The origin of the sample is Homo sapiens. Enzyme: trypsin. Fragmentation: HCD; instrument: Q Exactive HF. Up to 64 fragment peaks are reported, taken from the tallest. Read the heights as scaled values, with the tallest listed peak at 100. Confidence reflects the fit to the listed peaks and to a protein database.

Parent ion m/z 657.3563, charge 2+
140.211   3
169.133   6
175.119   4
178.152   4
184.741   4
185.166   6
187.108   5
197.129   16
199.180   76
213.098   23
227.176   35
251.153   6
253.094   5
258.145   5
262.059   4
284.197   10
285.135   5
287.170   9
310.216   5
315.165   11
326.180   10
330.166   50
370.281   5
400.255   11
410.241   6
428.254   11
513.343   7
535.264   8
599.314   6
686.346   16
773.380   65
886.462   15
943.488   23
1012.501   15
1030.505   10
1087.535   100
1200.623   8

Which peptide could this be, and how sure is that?
ILGSGISSSSVLHG
Reliability: firm, 99%
Could also be: none

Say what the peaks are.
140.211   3 [none]
169.133   6 [none]
175.119   4 [none]
178.152   4 [none]
184.741   4 [none]
185.166   6 [none]
187.108   5 [int. SV]
197.129   16 [none]
199.180   76 [a_2+]
213.098   23 [y_2+]
227.176   35 [b_2+]
251.153   6 [none]
253.094   5 [none]
258.145   5 [int. LGS]
262.059   4 [none]
284.197   10 [b_3+]
285.135   5 [none]
287.170   9 [none]
310.216   5 [none]
315.165   11 [int. LGSG]
326.180   10 [y_3+]
330.166   50 [none]
370.281   5 [none]
400.255   11 [a_5+]
410.241   6 [b_5-H2O+]
428.254   11 [b_5+]
513.343   7 [none]
535.264   8 [y_12-H2O++]
599.314   6 [y_6+]
686.346   16 [y_7+]
773.380   65 [y_8+]
886.462   15 [y_9+]
943.488   23 [y_10+]
1012.501   15 [y_11-H2O+]
1030.505   10 [y_11+]
1087.535   100 [y_12+]
1200.623   8 [y_13+]

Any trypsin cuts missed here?
None were missed.

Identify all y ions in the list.
y2, y3, y6, y7, y8, y9, y10, y11, y12 and y13.

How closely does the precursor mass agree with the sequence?
The expected m/z is 657.3566, making the error -0.5 ppm.

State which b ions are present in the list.
b2, b3 and b5.